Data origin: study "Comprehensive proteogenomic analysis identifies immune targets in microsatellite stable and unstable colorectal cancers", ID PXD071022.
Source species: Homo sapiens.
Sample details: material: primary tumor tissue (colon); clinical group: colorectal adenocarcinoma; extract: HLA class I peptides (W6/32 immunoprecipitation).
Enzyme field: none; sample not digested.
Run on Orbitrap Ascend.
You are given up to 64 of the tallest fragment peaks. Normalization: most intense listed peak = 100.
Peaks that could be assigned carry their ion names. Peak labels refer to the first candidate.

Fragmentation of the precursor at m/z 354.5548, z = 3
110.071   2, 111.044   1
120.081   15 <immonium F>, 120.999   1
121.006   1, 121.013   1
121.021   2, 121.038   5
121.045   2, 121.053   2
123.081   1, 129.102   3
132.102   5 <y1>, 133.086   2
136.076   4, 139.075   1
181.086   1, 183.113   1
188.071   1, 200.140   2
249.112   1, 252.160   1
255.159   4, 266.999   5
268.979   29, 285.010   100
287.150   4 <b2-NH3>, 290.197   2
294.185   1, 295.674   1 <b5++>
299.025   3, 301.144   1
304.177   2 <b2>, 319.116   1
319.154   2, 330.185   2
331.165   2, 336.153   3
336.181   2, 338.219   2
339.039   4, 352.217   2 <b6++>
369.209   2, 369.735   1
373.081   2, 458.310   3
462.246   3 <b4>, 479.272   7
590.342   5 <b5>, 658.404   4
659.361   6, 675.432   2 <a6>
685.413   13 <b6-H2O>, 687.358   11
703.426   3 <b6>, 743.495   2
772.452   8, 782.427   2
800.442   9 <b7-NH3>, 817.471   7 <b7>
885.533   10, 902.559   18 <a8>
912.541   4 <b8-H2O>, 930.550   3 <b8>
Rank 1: FRTGKINLL
Reliability: firm
Mods: none | Mass error: +3.1 ppm | Cleavages seen: 6 of 8 | Source protein: Interferon-induced helicase C domain-containing protein 1 (IFIH1, Q9BYX4) | Position in protein: 778-786 | Observed mass: 1060.643 Da | Order not shown by the fragments: F1-R2, T3-G4